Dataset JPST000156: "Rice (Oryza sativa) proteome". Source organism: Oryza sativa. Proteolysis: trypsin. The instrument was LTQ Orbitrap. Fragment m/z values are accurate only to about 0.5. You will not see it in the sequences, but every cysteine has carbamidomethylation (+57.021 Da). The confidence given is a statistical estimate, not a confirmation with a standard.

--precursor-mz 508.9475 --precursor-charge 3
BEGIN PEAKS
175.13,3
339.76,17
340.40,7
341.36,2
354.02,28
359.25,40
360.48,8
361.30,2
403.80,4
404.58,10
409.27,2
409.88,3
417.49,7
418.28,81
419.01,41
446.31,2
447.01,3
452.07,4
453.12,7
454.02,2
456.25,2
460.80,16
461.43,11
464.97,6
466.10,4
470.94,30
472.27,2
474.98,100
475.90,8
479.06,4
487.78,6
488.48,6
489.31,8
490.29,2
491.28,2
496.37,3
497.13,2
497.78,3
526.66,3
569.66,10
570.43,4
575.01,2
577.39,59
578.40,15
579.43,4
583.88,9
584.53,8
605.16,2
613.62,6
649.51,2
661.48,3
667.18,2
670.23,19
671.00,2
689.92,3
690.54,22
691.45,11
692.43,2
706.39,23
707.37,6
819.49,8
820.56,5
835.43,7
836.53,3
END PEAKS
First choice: DALRLHELAFPSR - tentative, 50%; else DALRLHEIAFPSR - tentative, 50%
Observed mass: 1523.821 Da
Fragment assignments, assuming the first:
BEGIN PEAKS
175.13,3 (y1)
339.76,17 (?)
340.40,7 (?)
341.36,2 (?)
354.02,28 (b6^2)
359.25,40 (y3)
360.48,8 (?)
361.30,2 (?)
403.80,4 (?)
404.58,10 (?)
409.27,2 (?)
409.88,3 (?)
417.49,7 (?)
418.28,81 (b7^2)
419.01,41 (?)
446.31,2 (?)
447.01,3 (?)
452.07,4 (?)
453.12,7 (?)
454.02,2 (?)
456.25,2 (b4)
460.80,16 (?)
461.43,11 (?)
464.97,6 (?)
466.10,4 (?)
470.94,30 (y12^3)
472.27,2 (?)
474.98,100 (b8^2)
475.90,8 (?)
479.06,4 (?)
487.78,6 (?)
488.48,6 (?)
489.31,8 (y4-17)
490.29,2 (y4-17 isotope)
491.28,2 (?)
496.37,3 (?)
497.13,2 (?)
497.78,3 (?)
526.66,3 (?)
569.66,10 (?)
570.43,4 (?)
575.01,2 (?)
577.39,59 (y5)
578.40,15 (y5 isotope)
579.43,4 (?)
583.88,9 (b10^2)
584.53,8 (?)
605.16,2 (?)
613.62,6 (?)
649.51,2 (?)
661.48,3 (?)
667.18,2 (?)
670.23,19 (y11^2)
671.00,2 (?)
689.92,3 (?)
690.54,22 (y6)
691.45,11 (y6 isotope)
692.43,2 (?)
706.39,23 (b6)
707.37,6 (b6 isotope)
819.49,8 (y7)
820.56,5 (y7 isotope)
835.43,7 (b7)
836.53,3 (b7 isotope)
END PEAKS